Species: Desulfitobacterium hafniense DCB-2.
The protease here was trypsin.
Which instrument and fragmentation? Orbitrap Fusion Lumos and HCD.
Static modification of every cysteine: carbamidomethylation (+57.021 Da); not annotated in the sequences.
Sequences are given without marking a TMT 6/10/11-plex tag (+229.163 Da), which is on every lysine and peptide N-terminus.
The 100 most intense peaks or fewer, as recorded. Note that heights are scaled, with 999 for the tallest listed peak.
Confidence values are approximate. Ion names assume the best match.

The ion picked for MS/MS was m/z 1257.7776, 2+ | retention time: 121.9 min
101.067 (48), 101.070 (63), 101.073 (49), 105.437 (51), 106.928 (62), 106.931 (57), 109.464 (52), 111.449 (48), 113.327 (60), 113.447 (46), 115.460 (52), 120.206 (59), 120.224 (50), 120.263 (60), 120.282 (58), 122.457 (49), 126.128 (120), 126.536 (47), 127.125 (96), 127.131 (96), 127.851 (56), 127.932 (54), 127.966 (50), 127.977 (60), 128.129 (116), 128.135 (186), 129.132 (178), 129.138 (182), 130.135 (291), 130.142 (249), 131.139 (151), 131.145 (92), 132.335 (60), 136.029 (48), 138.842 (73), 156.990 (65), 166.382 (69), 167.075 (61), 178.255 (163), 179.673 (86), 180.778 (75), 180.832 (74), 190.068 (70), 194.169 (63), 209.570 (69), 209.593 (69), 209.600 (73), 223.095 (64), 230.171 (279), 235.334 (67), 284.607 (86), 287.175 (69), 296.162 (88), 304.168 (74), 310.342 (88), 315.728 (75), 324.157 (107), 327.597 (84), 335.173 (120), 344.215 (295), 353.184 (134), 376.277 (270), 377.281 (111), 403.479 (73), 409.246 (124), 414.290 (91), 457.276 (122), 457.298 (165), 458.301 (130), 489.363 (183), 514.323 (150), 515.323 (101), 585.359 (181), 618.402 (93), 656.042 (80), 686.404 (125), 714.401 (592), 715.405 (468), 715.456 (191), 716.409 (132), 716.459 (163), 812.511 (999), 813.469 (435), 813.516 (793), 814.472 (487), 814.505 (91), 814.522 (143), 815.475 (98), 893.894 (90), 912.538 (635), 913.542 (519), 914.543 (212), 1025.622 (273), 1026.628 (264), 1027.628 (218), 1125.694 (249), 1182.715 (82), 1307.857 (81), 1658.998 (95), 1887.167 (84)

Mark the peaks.
- 376.277: y(1)
- 489.363: y(2)
- 618.402: y(3)
- 715.456: y(4)
- 812.511: y(5)
- 344.215: b(1)
- 457.298: b(2)
- 514.323: b(3)
- 585.359: b(4)
- 714.401: b(5)
- 813.469: b(6)
- 912.538: b(7)
- 1025.622: b(8)
- 686.404: a(5)
- 296.162: int(PPT)
- 324.157: int(PPE)
- 353.184: int(GPPT)
- 409.246: int(PPTL)
- 230.171: cleaved tag
- 126.128: reporter ion
- 127.125: reporter ion
- 127.131: reporter ion
- 128.129: reporter ion
- 128.135: reporter ion
- 129.132: reporter ion
- 129.138: reporter ion
- 130.135: reporter ion
- 130.142: reporter ion
- 131.139: reporter ion
- 131.145: reporter ion
- 377.281: y(1) iso1
- 515.323: b(3) iso1
- 715.405: b(5) iso1
- 716.409: b(5) iso2
- 716.459: y(4) iso1
- 813.516: y(5) iso1
- 814.522: y(5) iso2
- 913.542: b(7) iso1
- 914.543: b(7) iso2
- 1026.628: b(8) iso1
- 1027.628: b(8) iso2

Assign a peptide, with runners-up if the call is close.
{"NLGAEVVLVGPPTLLPPEIK": "very high"}

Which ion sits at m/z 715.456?
m/z 715.456: y(4), the last 4 residues (PEIK), charge 1+.